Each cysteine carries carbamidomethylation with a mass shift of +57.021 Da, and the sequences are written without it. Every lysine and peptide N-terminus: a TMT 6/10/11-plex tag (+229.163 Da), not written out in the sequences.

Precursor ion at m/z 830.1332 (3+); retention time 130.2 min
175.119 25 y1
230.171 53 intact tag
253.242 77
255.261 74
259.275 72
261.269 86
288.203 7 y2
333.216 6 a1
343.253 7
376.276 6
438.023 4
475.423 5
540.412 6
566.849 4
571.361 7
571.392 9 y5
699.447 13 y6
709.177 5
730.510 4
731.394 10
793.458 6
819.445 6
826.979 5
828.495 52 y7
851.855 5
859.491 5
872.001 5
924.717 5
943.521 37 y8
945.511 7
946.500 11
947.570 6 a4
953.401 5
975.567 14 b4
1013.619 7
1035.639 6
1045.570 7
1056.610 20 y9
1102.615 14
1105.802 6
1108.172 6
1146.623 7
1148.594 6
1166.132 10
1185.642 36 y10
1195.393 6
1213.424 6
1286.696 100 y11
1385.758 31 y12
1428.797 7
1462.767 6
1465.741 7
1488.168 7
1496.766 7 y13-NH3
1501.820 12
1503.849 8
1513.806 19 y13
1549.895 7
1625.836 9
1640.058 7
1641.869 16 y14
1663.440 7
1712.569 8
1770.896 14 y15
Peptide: MKEQQVTELDEQAVILR (0.99)
Molecular formula: C102[13C]8H188N26[15N]2O34S; Intensity explained: 44%; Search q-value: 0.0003; Organism: Mytilus galloprovincialis; Precursor neutral mass: 2487.378 Da; Residues the ladder does not order: M1-K2, A13-I15

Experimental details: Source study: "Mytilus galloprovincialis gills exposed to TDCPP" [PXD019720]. This sample is of Mytilus galloprovincialis origin. Sample details: run type: fraction series; material: gills; mixed conditions: control, solvent control (acetone) and TDCPP 10 µg/L at 7 and 28 days; extract: high pH reversed-phase peptide fraction; fraction: fraction 4. Protease for the digest: trypsin. The measurements were made on LTQ Orbitrap Elite.